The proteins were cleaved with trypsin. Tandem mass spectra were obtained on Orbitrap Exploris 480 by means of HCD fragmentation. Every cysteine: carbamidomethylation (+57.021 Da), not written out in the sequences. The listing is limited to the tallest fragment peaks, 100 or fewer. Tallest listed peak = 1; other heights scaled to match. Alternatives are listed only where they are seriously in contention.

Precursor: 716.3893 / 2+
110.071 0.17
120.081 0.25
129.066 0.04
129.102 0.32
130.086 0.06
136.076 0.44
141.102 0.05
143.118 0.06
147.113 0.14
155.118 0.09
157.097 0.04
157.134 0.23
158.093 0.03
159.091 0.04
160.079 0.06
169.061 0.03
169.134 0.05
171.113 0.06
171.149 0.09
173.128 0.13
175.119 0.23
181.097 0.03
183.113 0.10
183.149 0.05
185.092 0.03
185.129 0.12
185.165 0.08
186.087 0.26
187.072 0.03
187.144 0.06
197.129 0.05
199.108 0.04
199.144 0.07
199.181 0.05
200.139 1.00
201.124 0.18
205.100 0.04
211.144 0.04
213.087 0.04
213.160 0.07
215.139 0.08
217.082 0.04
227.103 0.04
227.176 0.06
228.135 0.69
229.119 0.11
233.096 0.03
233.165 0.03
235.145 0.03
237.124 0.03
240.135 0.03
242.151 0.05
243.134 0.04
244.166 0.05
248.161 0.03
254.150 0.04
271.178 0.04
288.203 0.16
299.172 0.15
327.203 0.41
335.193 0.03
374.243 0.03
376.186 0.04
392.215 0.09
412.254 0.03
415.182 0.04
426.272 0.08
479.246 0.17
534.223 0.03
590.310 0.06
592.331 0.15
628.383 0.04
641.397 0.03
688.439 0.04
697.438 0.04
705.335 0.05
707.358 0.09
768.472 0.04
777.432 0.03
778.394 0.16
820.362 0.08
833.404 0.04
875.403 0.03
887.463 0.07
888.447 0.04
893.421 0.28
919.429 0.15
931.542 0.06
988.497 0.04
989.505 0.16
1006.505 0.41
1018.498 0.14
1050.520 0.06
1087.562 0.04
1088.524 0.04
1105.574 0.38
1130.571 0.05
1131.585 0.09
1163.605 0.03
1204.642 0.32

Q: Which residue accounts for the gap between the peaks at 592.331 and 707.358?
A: For a gap of 115.027, the match is aspartate (D), with residue mass 115.027.

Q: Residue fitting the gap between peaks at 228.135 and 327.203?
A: Delta = 99.068; match: valine (V) (residue mass 99.068).

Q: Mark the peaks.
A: 200.139: a2, 228.135: b2, 1006.505: y10, 327.203: b3, 1105.574: y11, 129.102: y1-H2O, 1204.642: y12, 893.421: y9, 201.124: internal-LS, 479.246: y5, 778.394: y8, 592.331: y6, 147.113: y1, 173.128: internal-LS-CO, 229.119: internal-LD, 183.113: internal-LS-H2O, 171.149: internal-VV-CO, 392.215: y4, 707.358: y7, 426.272: b4, 185.165: internal-IV-CO, 199.144: internal-VV, 213.160: internal-IV, 130.086: y1-NH3, 415.182: internal-LDAD, 1087.562: y11-H2O, 988.497: y10-H2O, 335.193: y3, 187.072: internal-DA, 248.161: y2, 875.403: y9-H2O

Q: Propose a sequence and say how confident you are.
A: NIVVLDADLSGSTK
Certainty: 99%

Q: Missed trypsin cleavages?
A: No missed sites.

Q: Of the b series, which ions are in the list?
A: b2, b3 and b4.